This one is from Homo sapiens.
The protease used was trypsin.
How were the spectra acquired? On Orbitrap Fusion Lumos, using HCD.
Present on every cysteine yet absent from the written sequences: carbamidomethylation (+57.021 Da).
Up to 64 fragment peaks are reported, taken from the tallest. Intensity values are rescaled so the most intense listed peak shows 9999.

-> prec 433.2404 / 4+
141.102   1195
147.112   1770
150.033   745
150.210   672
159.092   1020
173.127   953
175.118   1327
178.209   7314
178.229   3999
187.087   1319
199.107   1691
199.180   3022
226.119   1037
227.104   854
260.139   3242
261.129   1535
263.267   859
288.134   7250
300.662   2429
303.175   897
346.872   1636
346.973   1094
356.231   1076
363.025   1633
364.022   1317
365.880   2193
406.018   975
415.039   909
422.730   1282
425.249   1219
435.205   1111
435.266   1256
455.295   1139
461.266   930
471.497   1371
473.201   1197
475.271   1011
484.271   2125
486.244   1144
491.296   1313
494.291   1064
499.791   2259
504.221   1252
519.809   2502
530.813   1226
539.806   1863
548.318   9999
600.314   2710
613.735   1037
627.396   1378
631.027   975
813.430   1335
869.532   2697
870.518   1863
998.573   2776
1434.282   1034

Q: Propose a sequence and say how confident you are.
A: TWFSIPEK(gg)NRPLK (secure)

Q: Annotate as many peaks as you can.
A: y1 (147.112) | Imm-W (159.092) | a2 (260.139) | b2 (288.134) | y8^3+ (365.880) | b3 (435.205) | y6^2+ (435.266) | y7^2+ (499.791) | b4-H2O (504.221) | y8-NH3^2+ (539.806) | y8^2+ (548.318) | y5 (627.396) | y6 (869.532) | y7 (998.573)

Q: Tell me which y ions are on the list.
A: y1, y5, y6, y7 and y8.